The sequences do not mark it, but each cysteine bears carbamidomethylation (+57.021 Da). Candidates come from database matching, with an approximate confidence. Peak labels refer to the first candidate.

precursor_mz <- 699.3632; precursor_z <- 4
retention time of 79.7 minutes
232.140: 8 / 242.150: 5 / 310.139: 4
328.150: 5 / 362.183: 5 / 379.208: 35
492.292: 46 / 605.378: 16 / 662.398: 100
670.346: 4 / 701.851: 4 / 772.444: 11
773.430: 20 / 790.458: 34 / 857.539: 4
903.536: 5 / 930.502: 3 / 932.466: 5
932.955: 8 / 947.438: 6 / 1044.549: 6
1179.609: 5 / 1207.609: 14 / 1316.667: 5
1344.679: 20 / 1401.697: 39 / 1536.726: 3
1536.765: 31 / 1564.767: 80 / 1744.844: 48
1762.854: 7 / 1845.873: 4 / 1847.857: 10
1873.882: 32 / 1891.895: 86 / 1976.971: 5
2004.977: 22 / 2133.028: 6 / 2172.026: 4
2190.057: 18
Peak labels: y2 232.140 | y3 379.208 | y4 492.292 | y5 605.378 | y6 662.398 | y7 790.458 | y8 903.536 | b6 670.346 | b8 930.502 | b9 1044.549 | b10 1207.609 | b11 1344.679 | b12 1401.697 | b13 1564.767 | b15 1762.854 | b16 1891.895 | b17 2004.977 | b18 2133.028 | b19 2190.057 | y3-NH3 362.183 | y7-NH3 773.430 | b15-H2O 1744.844 | b16-H2O 1873.882 | b19-H2O 2172.026 | a10 1179.609 | a11 1316.667 | a13 1536.765 | int LQ 242.150 | int PTE-H2O 310.139 | int PTE 328.150
Putative peptide: TTDRPVLFNYHGYPTELQGLLFGR
Assignment confidence: 0.99
Modified residues: none
Calculated mass: 2793.4238 Da
Error: -0.1 ppm
Cleavages seen: 15 of 23
Protein: Phosphoketolase (SMACR_08757, A0A8S8ZI24)
Protein positions: 703-726
Organism: Sordaria macrospora
Specificity: one end was not made by the enzyme
Order not shown by the fragments: T1-V6, L7-F8, P14-T15, G23-R24

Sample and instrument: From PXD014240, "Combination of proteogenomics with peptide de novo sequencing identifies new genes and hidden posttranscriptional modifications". Sample origin: Sordaria macrospora. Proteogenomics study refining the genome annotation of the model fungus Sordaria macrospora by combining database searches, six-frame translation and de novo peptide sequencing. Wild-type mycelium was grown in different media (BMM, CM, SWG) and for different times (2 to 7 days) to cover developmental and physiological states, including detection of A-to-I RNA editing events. The proteins had been digested by trypsin.